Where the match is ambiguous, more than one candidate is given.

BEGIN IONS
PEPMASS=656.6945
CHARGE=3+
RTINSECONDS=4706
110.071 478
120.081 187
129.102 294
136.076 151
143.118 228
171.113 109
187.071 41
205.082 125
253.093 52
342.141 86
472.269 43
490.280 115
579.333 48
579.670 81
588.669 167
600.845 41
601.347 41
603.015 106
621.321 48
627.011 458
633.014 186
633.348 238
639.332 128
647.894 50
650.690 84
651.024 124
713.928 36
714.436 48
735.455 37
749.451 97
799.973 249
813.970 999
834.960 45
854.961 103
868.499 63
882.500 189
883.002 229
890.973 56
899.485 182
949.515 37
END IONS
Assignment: AVEYIRALQRLLAEHDA (prob. 0.90)
Modified residues: none
Calculated mass: 1967.0589 Da
Matched intensity: 64%
Source protein: Achaete-scute homolog 2 (ASCL2, Q99929)
Protein positions: 95-111
Taxon: Homo sapiens
Residues whose order the peaks leave open: Y4-R10, D16-A17
Annotation:
  110.071 H immonium
  136.076 Y immonium
  143.118 a(2)
  171.113 b(2)
  187.071 y(2)-H2O
  205.082 y(2)
  253.093 int. HD
  342.141 y(3)
  600.845 b(10)++
  601.347 b(10)++ isotope
  633.014 y(16)+++
  633.348 y(16)+++ isotope
  650.690 prec-H2O+++
  651.024 prec-NH3+++
  713.928 b(12)++
  714.436 b(12)++ isotope
  749.451 b(13)++
  813.970 b(14)++
  834.960 y(14)++
  882.500 b(15)++
  883.002 b(15)++ isotope
  890.973 y(15)-NH3++
  899.485 y(15)++

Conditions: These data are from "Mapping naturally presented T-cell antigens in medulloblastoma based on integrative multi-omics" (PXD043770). Derived from Homo sapiens. Experimental condition: material: brain tumor tissue; clinical group: medulloblastoma; extract: HLA class II immunoprecipitation (Tü39 and L243). Measurement was carried out with no protease digestion. Recorded with HCD fragmentation (instrument: Orbitrap Fusion Lumos).